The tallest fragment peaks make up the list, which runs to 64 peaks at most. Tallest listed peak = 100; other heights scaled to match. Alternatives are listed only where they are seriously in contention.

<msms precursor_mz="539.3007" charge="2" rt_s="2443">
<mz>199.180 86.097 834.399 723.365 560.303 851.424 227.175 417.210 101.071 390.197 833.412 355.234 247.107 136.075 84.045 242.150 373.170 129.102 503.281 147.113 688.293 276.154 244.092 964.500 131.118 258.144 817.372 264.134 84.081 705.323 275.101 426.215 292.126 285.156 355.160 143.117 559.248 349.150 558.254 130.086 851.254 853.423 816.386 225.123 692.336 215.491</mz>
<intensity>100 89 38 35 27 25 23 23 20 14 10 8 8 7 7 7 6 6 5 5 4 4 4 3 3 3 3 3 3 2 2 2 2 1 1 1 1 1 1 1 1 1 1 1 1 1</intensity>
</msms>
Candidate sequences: {"LIQYGLNEK": "almost certain"}
PTMs: none; Elemental formula: C49H80N12O15; Precursor mass error: +0.2 ppm; Bond coverage: 8 of 8; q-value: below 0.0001; Order not fixed by the main ion series: none
Ion assignments: {"84.045": "immonium E-H2O", "84.081": "immonium K-NH3", "86.097": "immonium L/I", "101.071": "immonium Q", "129.102": "y1-H2O", "130.086": "y1-NH3", "136.075": "immonium Y", "147.113": "y1", "199.180": "a2", "227.175": "b2", "242.150": "IQ internal", "244.092": "NE internal", "258.144": "y2-H2O", "264.134": "QY-CO internal", "276.154": "y2", "285.156": "GLN internal", "292.126": "QY internal", "349.150": "QYG internal", "355.234": "b3", "373.170": "y3-NH3", "390.197": "y3", "417.210": "y7-H2O++", "426.215": "y7++", "503.281": "y4", "560.303": "y5", "723.365": "y6", "833.412": "y7-H2O", "834.399": "y7-NH3", "851.424": "y7", "964.500": "y8"}

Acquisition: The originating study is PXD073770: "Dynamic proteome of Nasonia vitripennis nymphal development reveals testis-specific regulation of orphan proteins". The material is from Nasonia vitripennis. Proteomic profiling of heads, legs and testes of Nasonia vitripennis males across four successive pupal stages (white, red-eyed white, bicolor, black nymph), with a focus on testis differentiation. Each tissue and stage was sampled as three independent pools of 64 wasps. Proteins were proteolysed with trypsin. MS used: Q Exactive HF.